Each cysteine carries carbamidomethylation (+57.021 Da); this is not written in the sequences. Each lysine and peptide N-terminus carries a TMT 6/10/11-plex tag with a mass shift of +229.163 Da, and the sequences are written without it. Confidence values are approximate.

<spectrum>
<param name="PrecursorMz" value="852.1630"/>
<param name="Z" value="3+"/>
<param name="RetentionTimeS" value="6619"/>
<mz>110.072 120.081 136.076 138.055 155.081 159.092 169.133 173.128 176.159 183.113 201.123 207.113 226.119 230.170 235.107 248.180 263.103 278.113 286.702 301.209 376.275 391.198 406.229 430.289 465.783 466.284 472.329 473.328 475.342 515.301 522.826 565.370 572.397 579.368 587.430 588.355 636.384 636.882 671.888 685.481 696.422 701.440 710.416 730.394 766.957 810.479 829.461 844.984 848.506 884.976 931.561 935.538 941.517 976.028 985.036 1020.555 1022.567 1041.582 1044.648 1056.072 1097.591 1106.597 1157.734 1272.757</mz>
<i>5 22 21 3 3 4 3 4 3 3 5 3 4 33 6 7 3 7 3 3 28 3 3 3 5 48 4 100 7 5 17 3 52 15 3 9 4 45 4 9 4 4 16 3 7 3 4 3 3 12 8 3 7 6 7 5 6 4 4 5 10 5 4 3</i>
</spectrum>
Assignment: KAGTDLLN(deam)FLSSFIDPK, 0.99
Mods: deamidation on N8 | Elemental formula: C110[13C]12H195N22[15N]3O33 | Calculated mass: 2553.4663 Da | Explained intensity: 64% | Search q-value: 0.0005 | Species: Bos taurus
Assigned peaks: 120.081 is immonium F | 173.128 is int. LS-CO | 183.113 is int. LS-H2O | 201.123 is int. LS | 207.113 is int. SF-CO | 230.170 is tag ion | 235.107 is int. SF | 263.103 is int. N(deam)F | 376.275 is y1 | 466.284 is b5(2+) | 473.328 is y2 | 522.826 is b6(2+) | 579.368 is b7(2+) | 587.430 is b1 | 588.355 is y3 | 636.882 is b8(2+) | 701.440 is y4 | 710.416 is b9(2+) | 766.957 is b10(2+) | 810.479 is b11(2+) | 844.984 is b12-H2O(2+) | 848.506 is y5 | 931.561 is b5 | 935.538 is y6 | 1022.567 is y7 | 1041.582 is b15(2+) | 1044.648 is b6 | 1157.734 is b7 | 1272.757 is b8

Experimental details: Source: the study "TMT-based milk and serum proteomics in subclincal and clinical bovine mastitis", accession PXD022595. Sample source (organism): Bos taurus. Proteins were subjected to digestion with trypsin. Instrument: Q Exactive.